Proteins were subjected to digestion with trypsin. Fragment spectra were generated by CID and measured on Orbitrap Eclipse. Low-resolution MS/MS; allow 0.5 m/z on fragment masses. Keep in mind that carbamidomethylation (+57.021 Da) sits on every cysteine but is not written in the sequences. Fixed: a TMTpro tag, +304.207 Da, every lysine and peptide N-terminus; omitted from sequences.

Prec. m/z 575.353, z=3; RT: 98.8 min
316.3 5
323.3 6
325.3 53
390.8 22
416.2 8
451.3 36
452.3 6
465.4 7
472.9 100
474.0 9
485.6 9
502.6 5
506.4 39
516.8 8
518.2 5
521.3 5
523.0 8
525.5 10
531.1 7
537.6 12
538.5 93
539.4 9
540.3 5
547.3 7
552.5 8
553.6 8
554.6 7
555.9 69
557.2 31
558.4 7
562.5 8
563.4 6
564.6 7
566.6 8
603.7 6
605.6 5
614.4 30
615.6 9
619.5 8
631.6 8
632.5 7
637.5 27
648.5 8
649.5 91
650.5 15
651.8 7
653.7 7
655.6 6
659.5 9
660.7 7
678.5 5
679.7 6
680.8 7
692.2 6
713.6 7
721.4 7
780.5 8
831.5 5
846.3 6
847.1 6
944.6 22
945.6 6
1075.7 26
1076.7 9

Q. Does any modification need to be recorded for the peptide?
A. No, none.

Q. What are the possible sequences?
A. LWNLLMPTK - 0.99

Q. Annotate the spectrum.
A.
- 451.3: y1
- 649.5: y3
- 325.3: y3²⁺
- 780.5: y4
- 390.8: y4²⁺
- 831.5: b4
- 416.2: b4²⁺
- 944.6: b5
- 472.9: b5²⁺
- 1075.7: b6
- 538.5: b6²⁺
- 637.5: b8²⁺
- 631.6: y3-H2O
- 452.3: y1 13C
- 650.5: y3 13C
- 945.6: b5 13C
- 1076.7: b6 13C

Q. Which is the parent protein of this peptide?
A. ELMO domain-containing protein 2 (ELMOD2, Q8IZ81), residues 134 to 142.

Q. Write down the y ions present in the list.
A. y1, y3 and y4.

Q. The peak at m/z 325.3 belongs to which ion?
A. The signal at m/z 325.3 corresponds to y3²⁺, namely the last 3 residues (PTK), charge 2+.

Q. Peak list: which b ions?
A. b4, b5, b6 and b8.